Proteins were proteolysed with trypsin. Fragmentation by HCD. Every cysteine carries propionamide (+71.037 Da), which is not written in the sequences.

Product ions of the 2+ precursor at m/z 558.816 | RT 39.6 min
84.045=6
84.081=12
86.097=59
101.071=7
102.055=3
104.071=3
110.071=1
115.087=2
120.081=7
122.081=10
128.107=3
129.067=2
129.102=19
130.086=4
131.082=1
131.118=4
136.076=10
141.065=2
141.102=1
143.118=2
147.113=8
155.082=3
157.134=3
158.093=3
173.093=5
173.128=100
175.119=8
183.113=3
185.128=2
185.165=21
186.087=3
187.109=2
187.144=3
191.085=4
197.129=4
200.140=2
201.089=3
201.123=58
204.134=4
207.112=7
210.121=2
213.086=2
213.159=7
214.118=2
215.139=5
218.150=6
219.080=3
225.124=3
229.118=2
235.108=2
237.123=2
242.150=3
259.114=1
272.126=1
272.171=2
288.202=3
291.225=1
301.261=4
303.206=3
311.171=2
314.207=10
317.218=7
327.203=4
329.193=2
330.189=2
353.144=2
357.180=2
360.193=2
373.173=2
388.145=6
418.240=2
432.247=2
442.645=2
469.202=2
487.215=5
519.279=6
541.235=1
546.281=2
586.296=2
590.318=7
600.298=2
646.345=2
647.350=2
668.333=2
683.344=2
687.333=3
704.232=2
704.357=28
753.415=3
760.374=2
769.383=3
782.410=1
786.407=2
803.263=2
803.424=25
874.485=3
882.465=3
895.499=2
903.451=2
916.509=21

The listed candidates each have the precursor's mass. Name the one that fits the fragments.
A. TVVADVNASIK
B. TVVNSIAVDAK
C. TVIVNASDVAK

Selected: C, TVIVNASDVAK. Matched b and y ions: 3 for A, 5 for B and 11 for C.

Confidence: 99%
Assigned peaks:
y1: 147.11
y2: 218.15
y3: 317.22
y4: 432.25
y5: 519.28
y6: 590.32
y7: 704.36
y8: 803.42
y9: 916.51
b2: 201.12
b3: 314.21
y1-H2O: 129.10
y1-NH3: 130.09
y2-H2O: 200.14
y7-NH3: 687.33
b2-H2O: 183.11
b8-H2O: 782.41
a2: 173.13
internal NA-CO: 158.09
internal VI-CO: 185.17
internal NA: 186.09
internal VI: 213.16
internal VN: 214.12
internal IVN: 327.20
internal ASDV: 373.17
internal NASD: 388.15
K-NH3 immonium: 84.08
L/I immonium: 86.10